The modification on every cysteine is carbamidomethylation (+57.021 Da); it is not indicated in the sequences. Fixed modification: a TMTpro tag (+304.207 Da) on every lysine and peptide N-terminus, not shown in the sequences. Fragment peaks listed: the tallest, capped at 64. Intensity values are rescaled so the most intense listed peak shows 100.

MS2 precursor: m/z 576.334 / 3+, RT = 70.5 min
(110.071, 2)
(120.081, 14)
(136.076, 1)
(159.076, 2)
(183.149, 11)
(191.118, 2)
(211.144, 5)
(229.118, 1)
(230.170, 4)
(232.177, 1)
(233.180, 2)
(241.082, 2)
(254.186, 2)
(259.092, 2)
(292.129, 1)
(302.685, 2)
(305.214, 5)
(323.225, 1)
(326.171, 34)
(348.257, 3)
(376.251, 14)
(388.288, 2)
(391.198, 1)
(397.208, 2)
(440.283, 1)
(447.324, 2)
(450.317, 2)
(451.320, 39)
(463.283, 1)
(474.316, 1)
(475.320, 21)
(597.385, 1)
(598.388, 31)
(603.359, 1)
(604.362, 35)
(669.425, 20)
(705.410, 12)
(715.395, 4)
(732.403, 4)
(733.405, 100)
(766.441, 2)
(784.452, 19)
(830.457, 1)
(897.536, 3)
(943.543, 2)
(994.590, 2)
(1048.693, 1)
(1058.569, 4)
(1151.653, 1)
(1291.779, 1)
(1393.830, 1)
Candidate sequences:
- AVEEPLN(+0.98)AFK [99%]
Mods: deamidation on N7
Matched intensity: 90%
Backbone bonds with an ion: 9 of 9
Precursor neutral mass: 1725.980 Da
Residues the ladder does not order: none
Fragment annotation: 733.405 b4 | 451.320 y1 | 604.362 b3 | 326.171 internal PLN(+0.98) | 598.388 y2 | 475.320 b2 | 669.425 y3 | 784.452 y4 | 376.251 b1 | 120.081 immonium F | 705.410 a4 | 183.149 internal PL-CO | 211.144 internal PL | 305.214 cleaved tag | 715.395 b4-H2O | 1058.569 b7 | 897.536 y5 | 348.257 a1 | 994.590 y6 | 259.092 internal EE | 397.208 internal PLN(+0.98)A | 241.082 internal EE-H2O | 447.324 a2 | 766.441 y4-H2O | 943.543 b6 | 830.457 b5 | 229.118 internal VE

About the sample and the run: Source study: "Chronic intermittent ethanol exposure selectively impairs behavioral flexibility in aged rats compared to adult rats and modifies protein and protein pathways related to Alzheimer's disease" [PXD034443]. The sample derives from Rattus norvegicus. The sample: material: hippocampus; time: aged (70 weeks old at start); tmt mix: ethanol gavage and water gavage rats; fraction: 19. The digest was prepared with trypsin. Acquired on Q Exactive HF.